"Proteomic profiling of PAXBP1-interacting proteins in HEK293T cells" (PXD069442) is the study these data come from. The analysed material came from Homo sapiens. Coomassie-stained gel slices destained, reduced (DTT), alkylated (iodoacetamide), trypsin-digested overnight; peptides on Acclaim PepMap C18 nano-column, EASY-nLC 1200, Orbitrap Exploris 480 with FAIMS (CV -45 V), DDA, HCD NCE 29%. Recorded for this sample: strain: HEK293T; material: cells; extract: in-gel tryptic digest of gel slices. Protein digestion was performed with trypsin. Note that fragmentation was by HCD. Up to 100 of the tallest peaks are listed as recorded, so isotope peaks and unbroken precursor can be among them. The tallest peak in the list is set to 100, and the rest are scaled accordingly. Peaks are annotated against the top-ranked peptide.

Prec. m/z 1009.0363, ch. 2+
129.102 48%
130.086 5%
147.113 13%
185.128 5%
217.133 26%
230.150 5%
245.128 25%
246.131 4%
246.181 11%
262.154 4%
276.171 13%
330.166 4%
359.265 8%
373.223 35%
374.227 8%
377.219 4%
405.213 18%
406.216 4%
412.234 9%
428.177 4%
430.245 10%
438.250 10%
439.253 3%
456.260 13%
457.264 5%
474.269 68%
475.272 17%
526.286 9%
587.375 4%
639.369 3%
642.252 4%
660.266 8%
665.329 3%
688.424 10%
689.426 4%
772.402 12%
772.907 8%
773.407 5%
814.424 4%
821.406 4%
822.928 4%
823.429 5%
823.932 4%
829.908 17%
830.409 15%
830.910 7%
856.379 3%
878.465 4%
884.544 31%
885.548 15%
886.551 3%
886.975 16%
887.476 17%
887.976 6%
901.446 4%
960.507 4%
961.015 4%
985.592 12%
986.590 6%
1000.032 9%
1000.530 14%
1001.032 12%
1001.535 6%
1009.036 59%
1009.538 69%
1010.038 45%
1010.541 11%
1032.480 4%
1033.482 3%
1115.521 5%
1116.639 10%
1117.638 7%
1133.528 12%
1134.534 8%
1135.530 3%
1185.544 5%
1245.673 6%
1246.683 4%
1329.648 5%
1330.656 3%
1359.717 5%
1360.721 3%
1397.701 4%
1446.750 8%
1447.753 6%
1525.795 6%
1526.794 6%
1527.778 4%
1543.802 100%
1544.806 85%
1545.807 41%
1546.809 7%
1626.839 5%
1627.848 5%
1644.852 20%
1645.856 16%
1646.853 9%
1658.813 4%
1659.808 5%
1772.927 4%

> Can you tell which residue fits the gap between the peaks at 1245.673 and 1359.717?
Observed 114.044, residue mass 114.043, matched to asparagine (N).

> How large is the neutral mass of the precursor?
2016.058 Da; that is (m/z − 1.00728) times 2.

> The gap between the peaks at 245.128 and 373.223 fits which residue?
Measured gap 128.095 versus residue mass 128.095: a match to lysine (K).

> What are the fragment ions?
y1 147.113, y2 246.181, y3 359.265, y5 587.375, y6 688.424, y8 884.544, y9 985.592, y10 1116.639, y11 1245.673, y12 1359.717, y13 1446.750, y15 1644.852, y15^2 822.928, y16^2 886.975, y17^2 960.507, b2 245.128, b3 373.223, b4 474.269, b7 772.402, b8 901.446, b9 1032.480, b10 1133.528, b12 1329.648, b12^2 665.329, b15 1658.813, b15^2 829.908, y1-H2O 129.102, y1-NH3 130.086, y15-H2O 1626.839, y16-NH3^2 878.465, b4-H2O 456.260, b10-H2O 1115.521, a2 217.133, p-H2O^2 1000.032, p-NH3^2 1000.530, p^2 1009.036, int. KT 230.150, int. FK 276.171, int. TID 330.166, int. FKT 377.219, int. PSNE 428.177, int. PVTID 526.286, int. PVTIDL 639.369, int. PSNEMT 660.266, b2 13C 246.131, b3 13C 374.227, b4-H2O 13C 457.264, b4 13C 475.272, y6 13C 689.426, b7 13C 773.407, y15^2 13C 823.429, y15^2 13C2 823.932, b15^2 13C 830.409, b15^2 13C2 830.910, y8 13C 885.548, y8 13C2 886.551, y16^2 13C 887.476, y16^2 13C2 887.976, y17^2 13C 961.015, y9 13C 986.590, p-NH3^2 13C 1001.032, p-NH3^2 13C2 1001.535, p^2 13C 1009.538, p^2 13C2 1010.038, p^2 13C3 1010.541, b9 13C 1033.482, y10 13C 1117.638, b10 13C 1134.534, b10 13C2 1135.530, y11 13C 1246.683, b12 13C 1330.656, y12 13C 1360.721, y13 13C 1447.753, y15-H2O 13C 1627.848, y15 13C 1645.856, y15 13C2 1646.853, b15 13C 1659.808

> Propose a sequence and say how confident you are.
PFKTPSNEMTPVTIDLVK - 99%

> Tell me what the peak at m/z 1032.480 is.
Peak at m/z 1032.480, assigned b9: the first 9 residues (PFKTPSNEM), charge 1+.